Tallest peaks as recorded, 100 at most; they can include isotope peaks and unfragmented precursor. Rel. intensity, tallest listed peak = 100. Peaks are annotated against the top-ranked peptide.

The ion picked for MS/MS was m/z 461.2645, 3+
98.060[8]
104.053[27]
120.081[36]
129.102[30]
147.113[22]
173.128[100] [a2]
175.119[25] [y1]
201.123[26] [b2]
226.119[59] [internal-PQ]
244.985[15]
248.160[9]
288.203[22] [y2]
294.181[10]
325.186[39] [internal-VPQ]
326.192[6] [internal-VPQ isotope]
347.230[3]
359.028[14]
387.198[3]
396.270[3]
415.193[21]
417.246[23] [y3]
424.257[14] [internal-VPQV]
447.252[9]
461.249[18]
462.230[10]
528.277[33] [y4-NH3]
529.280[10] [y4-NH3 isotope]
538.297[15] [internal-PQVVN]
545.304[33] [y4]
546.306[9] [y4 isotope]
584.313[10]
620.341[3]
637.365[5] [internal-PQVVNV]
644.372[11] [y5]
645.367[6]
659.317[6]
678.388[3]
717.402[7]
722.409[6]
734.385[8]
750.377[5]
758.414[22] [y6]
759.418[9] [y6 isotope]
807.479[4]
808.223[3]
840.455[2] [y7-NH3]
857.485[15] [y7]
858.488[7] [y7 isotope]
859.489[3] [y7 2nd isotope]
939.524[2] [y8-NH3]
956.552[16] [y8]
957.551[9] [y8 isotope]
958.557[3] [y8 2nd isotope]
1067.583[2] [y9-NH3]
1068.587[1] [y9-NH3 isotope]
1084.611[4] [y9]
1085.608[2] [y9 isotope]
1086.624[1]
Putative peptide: TVPQVVNVQELR
Match confidence: 99%
Formula: C60H104N18O19
Matched intensity: 64%
Cleavages seen: 10 of 11
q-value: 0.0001
Protein: Nuclear pore complex protein Nup214 (Nup214, Q80U93)
Location: 1124-1135

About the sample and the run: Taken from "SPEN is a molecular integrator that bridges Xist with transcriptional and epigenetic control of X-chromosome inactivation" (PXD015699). The sample originates from Mus musculus. Proteins were digested with trypsin. Which instrument and fragmentation? Q Exactive HF-X and HCD.